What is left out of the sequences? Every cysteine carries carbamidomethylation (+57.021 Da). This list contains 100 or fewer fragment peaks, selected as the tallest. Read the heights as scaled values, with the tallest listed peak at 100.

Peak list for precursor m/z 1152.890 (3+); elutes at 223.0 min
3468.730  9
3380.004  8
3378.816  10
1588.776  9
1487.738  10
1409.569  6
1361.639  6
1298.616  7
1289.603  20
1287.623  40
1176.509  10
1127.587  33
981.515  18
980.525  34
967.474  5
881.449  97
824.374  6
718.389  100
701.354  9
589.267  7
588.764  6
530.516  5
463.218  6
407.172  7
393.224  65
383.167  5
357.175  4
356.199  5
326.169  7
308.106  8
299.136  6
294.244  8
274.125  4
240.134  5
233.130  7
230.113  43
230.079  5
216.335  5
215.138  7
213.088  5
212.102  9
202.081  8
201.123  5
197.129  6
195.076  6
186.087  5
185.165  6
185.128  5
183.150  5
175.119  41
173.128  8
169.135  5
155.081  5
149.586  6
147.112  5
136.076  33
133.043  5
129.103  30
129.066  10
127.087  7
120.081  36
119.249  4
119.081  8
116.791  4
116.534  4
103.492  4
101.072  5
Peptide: (carb)-QFWRYFAGNLASGGAAGATSLCFVYPLDFAR
Assignment confidence: good
Alternative assignments: none close
Mods: carbamylation on the N-terminus
Chemical formula: C160H226N42O43S
Bonds covered: 10 of 30
Peak annotations: 101.07: imm Q, 120.08: imm F, 129.07: int. AG, 133.04: imm C(cam), 136.08: imm Y, 173.13: int. SL-CO, 175.12: y1+, 185.13: int. LA, 186.09: int. GGA, 201.12: int. SL, 202.08: int. SGG, 212.10: int. GAT-H2O, 230.11: int. GAT, 308.11: int. CF, 326.17: int. PLD, 393.22: y3+, 407.17: int. CFV, 701.35: y6-NH3+, 718.39: y6+, 824.37: b5+, 881.45: y7+, 980.53: y8+, 1127.59: y9+, 1287.62: y10+, 1361.64: b25-NH3++, 1487.74: y12+, 1588.78: y13+

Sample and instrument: Sample species: Homo sapiens. Conditions of this sample: strain: HUVEC (primary human umbilical vein endothelial cells); material: endothelial cells; treatment: interleukin 1-beta; extract: nuclear protein fraction; method: label-free DDA, Q Exactive. Proteolysis: trypsin. The data were collected using HCD fragmentation.